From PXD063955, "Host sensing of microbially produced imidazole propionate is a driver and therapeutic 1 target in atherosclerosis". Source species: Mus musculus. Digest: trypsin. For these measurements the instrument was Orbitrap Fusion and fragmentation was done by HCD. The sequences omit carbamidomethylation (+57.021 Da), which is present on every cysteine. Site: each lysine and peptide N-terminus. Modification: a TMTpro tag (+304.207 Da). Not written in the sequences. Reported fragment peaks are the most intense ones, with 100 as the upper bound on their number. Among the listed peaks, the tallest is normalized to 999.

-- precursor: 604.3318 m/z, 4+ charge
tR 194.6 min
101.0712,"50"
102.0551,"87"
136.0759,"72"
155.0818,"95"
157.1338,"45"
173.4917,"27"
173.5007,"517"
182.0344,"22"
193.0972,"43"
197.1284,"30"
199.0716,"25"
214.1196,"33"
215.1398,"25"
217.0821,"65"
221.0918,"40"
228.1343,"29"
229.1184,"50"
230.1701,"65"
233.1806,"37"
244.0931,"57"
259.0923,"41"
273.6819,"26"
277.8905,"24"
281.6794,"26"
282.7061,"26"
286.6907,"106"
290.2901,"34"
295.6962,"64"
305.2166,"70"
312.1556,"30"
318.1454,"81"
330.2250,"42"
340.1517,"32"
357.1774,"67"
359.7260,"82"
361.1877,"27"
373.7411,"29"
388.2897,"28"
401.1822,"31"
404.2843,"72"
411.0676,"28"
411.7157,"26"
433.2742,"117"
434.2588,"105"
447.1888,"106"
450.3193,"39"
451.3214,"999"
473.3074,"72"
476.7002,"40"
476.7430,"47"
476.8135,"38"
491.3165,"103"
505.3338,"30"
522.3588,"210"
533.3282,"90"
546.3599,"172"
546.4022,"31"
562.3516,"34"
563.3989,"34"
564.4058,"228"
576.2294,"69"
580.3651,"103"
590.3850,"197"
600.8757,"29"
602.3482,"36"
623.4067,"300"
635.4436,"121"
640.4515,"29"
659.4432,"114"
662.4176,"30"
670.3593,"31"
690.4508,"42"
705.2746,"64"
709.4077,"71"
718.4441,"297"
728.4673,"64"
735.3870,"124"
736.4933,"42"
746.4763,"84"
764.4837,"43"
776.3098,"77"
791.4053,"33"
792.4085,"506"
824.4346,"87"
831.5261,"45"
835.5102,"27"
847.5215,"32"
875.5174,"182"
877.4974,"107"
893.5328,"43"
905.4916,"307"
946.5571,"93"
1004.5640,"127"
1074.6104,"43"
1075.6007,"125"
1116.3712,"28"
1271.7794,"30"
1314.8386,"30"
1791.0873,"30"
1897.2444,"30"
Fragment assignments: 451.3214 = y1 +K | 564.4058 = y2 +L | 282.7061 = y2^2 | 635.4436 = y3 +A | 764.4837 = y4 +E | 893.5328 = y5 +E | 670.3593 = y9^2 | 434.2588 = b1 +E | 533.3282 = b2 +V | 735.3870 = b4 +SD | 792.4085 = b5 +G | 905.4916 = b6 +I | 1004.5640 = b7 +V | 1075.6007 = b8 +A | 746.4763 = y4-H2O | 373.7411 = y4-H2O^2 | 875.5174 = y5-H2O | 602.3482 = b3-H2O | 505.3338 = a2 | 877.4974 = a6 | 318.1454 = int(PGY) | 447.1888 = int(PGYE) | 576.2294 = int(PGYEE) | 705.2746 = int(PGYEEE) | 102.0551 = E immonium | 136.0759 = Y immonium | 305.2166 = intact tag
Ranking:
* EVSDGIVAPGYEEEALK (99%)
Calculated monoisotopic mass: 2413.2874 Da
Species: Mus musculus
Neutral mass: 2413.298 Da
Order taken from the database: S3-D4, P9-E12
Apparently also in the isolation window: VSVQLDQLTAK/3 at m/z 604.04, with 491.3165 = b2 | 522.3588 = y2 | 590.3850 = b3 | 623.4067 = y3 | 718.4441 = b4 | 736.4933 = y4 | 831.5261 = b5 | 946.5571 = b6 | 1074.6104 = b7